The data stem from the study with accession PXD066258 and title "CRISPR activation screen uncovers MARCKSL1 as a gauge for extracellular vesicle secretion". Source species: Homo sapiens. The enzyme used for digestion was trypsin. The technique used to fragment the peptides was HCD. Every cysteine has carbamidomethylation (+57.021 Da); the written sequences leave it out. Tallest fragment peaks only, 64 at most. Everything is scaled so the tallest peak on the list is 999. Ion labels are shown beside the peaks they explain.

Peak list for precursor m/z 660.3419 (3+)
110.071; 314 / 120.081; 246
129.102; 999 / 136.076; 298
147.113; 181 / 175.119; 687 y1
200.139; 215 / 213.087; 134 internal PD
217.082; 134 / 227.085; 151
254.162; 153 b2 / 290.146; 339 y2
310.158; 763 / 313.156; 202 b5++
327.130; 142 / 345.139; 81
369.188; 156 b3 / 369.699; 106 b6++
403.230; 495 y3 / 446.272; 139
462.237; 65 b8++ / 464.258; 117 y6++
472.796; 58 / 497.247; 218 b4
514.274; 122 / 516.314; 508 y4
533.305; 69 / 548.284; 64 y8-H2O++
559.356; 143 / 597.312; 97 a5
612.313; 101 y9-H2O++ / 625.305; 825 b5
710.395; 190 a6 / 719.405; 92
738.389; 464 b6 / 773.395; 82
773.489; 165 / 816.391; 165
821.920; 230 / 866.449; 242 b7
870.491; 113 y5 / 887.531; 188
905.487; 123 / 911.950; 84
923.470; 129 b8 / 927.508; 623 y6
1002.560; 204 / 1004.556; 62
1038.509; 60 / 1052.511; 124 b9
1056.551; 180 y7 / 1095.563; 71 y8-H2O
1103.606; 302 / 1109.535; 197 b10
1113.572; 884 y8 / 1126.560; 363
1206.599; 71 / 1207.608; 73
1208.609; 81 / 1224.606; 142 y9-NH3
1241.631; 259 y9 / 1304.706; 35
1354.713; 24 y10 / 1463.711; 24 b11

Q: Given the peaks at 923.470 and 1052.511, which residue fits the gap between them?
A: Observed difference: 129.041. Matching residue: glutamate (E). Residue mass: 129.043.

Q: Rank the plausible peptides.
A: RPDQQLQGEGK[+226.0776]IIDR, good, 90%

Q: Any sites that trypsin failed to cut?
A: None.

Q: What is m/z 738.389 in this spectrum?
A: The annotation at m/z 738.389 is b6, which stands for the first 6 residues (RPDQQL), charge 1+.

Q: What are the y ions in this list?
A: y1, y2, y3, y4, y5, y6, y7, y8, y9 and y10.

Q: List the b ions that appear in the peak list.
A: b2, b3, b4, b5, b6, b7, b8, b9, b10 and b11.